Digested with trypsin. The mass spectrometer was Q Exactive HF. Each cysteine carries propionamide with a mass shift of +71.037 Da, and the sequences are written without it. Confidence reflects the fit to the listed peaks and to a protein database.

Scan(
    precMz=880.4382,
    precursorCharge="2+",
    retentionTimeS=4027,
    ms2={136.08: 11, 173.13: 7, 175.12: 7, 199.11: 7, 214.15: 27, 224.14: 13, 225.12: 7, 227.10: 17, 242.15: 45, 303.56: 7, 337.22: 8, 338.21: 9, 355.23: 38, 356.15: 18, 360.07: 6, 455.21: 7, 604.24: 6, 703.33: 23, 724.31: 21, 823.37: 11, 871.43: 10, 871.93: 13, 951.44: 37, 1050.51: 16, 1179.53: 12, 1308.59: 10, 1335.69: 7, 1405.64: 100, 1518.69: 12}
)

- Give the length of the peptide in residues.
  A total of 16 residues.

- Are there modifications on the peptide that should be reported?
  Negative.

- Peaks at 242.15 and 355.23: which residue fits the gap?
  Peak-to-peak difference 113.08; matches leucine or isoleucine (L/I), residue mass 113.08.

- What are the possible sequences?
  QLLPEEVGAVGMETMR
Reliability: high

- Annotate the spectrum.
  175.12 [y1], 724.31 [y6], 823.37 [y7], 951.44 [y9], 1050.51 [y10], 1179.53 [y11], 1308.59 [y12], 1405.64 [y13], 703.33 [y13^2], 242.15 [b2], 355.23 [b3], 224.14 [b2-H2O], 225.12 [b2-NH3], 337.22 [b3-H2O], 338.21 [b3-NH3], 214.15 [a2], 871.43 [parent-H2O^2], 871.93 [parent-NH3^2], 199.11 [internal-PE-CO], 227.10 [internal-PE], 356.15 [internal-PEE], 455.21 [internal-PEEV]

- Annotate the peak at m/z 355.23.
  m/z 355.23 is due to b3, that is, the first 3 residues (QLL), charge 1+.

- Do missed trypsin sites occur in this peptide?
  None present.